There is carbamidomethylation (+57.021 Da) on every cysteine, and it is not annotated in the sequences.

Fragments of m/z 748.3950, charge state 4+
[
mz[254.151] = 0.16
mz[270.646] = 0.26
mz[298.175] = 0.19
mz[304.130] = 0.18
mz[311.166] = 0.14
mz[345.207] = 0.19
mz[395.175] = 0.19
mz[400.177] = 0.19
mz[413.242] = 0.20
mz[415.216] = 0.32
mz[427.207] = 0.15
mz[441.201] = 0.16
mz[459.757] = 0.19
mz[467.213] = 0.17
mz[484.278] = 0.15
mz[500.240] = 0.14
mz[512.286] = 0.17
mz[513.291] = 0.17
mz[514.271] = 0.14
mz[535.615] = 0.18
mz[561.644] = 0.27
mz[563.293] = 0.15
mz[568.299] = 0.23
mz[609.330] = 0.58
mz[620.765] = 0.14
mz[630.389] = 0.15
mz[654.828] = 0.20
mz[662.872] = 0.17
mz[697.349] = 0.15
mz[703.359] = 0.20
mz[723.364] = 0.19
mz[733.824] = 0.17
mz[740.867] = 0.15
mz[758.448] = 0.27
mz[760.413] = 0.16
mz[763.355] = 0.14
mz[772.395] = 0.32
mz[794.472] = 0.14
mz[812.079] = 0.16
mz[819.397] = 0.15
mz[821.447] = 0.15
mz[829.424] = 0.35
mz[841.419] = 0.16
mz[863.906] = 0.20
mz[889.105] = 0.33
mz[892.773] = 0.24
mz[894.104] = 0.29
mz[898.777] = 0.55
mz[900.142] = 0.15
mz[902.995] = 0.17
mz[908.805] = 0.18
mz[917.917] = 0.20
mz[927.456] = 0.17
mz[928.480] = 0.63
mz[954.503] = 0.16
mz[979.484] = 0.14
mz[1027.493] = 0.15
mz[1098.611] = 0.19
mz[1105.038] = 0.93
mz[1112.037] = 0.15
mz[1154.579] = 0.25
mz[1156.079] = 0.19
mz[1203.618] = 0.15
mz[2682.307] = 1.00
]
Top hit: LGTAEIESALVAHETVAEAAVVGYPHDIK (confidence 90%)
Modifications: none; From protein: Acetyl-coenzyme A synthetase (acsA, Q9A2I0); Neutral mass: 2989.551 Da; Order not fixed by the main ion series: L1-I6, E7-A19, A20-V21, H26-K29
Peak labels:
mz,ion
512.29,y4
609.33,y5 +P
772.40,y6 +Y
829.42,y7 +G
415.22,y7^2
928.48,y8 +V
1098.61,y10 +AV
1203.62,y23^2
841.42,y16-NH3^2
254.15,b3-H2O

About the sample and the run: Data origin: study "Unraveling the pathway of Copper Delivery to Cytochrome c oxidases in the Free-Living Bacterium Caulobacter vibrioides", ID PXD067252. Species sampled: Caulobacter vibrioides NA1000. Sample details: strain: NA1000; material: whole cells. Peptides were generated by digestion with trypsin. The spectra were recorded on timsTOF Pro.